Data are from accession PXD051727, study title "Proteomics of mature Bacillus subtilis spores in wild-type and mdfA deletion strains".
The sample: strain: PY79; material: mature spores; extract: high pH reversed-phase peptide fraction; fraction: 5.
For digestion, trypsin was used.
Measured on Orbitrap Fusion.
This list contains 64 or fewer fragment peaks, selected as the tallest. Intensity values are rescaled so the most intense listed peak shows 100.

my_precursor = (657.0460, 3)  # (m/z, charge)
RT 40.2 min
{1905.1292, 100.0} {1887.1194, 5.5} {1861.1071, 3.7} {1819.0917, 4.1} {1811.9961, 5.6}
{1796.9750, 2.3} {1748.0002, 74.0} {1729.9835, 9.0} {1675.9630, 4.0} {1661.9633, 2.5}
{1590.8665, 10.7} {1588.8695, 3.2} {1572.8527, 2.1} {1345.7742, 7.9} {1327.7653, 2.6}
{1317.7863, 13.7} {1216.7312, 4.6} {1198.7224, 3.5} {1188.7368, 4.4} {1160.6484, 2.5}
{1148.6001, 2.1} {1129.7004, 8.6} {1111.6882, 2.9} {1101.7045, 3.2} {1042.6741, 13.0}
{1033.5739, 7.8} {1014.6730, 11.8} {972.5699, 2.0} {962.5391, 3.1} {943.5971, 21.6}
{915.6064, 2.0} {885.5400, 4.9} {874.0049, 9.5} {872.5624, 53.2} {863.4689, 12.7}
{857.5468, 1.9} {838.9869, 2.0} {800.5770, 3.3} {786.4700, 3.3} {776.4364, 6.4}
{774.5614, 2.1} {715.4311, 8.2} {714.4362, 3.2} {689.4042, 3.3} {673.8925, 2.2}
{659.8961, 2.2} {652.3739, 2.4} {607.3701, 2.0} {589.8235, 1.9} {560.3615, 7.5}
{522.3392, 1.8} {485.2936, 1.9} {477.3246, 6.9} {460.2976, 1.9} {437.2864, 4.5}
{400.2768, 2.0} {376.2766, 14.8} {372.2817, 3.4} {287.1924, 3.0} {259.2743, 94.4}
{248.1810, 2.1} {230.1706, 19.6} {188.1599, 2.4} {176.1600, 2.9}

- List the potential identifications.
  [TMT6plex]-GIK[TMT6plex]DAVSSEM[Oxidation]TK[TMT6plex]
Est. probability: 0.99
Also possible: n/a

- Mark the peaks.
  230.1706 cleaved tag, 287.1924 b1, 372.2817 a2, 376.2766 y1, 400.2768 b2, 460.2976 y2-NH3, 477.3246 y2, 560.3615 y3-CH4SO, 689.4042 y4-CH4SO, 776.4364 y5-CH4SO, 863.4689 y6-CH4SO, 872.5624 b4, 915.6064 a5, 943.5971 b5, 962.5391 y7-CH4SO, 1014.6730 a6, 1033.5739 y8-CH4SO, 1042.6741 b6, 1101.7045 a7, 1111.6882 b7-H2O, 1129.7004 b7, 1148.6001 y9-CH4SO, 1188.7368 a8, 1198.7224 b8-H2O, 1216.7312 b8, 1317.7863 a9, 1327.7653 b9-H2O, 1345.7742 b9

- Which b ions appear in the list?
  b1, b2, b4, b5, b6, b7, b8 and b9.

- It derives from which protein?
  5-methyltetrahydropteroyltriglutamate--homocysteine methyltransferase (metE, P80877), residues 101 to 112.

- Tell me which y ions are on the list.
  y1 and y2.

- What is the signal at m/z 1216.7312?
  The ion b8 gives the peak at m/z 1216.7312; it corresponds to the first 8 residues (GIKDAVSS), charge 1+.